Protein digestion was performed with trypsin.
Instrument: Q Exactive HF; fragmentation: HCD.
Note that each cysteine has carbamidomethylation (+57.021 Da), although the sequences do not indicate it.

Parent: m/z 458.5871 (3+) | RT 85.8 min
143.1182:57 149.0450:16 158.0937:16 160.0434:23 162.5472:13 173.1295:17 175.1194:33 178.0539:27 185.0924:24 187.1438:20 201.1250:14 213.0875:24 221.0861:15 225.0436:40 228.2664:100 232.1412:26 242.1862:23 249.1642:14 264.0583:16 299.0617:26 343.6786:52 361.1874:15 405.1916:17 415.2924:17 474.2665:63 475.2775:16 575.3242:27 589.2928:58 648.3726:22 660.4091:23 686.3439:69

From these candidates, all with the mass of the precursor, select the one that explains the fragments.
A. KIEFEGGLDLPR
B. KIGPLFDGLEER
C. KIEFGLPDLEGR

Answer: C, KIEFGLPDLEGR.

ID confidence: 99%
Fragment annotation: y1-NH3 = 158.0937 | y1 = 175.1194 | internal-PD-CO = 185.0924 | internal-PD = 213.0875 | y2 = 232.1412 | b2 = 242.1862 | y6^2+ = 343.6786 | y3 = 361.1874 | y4 = 474.2665 | b5 = 575.3242 | y5 = 589.2928 | y6 = 686.3439